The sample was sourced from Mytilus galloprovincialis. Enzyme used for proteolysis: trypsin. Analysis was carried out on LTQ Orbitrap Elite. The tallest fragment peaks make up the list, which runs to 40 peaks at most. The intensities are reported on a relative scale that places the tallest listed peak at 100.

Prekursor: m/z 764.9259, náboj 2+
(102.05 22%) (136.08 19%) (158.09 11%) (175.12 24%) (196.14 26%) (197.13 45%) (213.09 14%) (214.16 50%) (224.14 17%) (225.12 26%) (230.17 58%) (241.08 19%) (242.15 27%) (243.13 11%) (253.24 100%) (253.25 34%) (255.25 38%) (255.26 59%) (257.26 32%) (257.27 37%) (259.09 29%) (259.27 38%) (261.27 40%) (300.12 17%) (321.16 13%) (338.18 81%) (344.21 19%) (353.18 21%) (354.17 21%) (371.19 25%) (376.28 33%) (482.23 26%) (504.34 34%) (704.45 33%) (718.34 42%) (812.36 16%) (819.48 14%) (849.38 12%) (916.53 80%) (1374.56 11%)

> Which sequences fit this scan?
QLEEIPDSLQK(+229.16)
Confidence in the match: 99%

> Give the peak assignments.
{"376.28": "y1", "504.34": "y2", "704.45": "y4", "819.48": "y5", "916.53": "y6", "242.15": "b2", "371.19": "b3", "224.14": "b2-H2O", "225.12": "b2-NH3", "353.18": "b3-H2O", "354.17": "b3-NH3", "482.23": "b4-H2O", "214.16": "a2", "300.12": "internal PDS", "102.05": "imm E", "230.17": "tag ion"}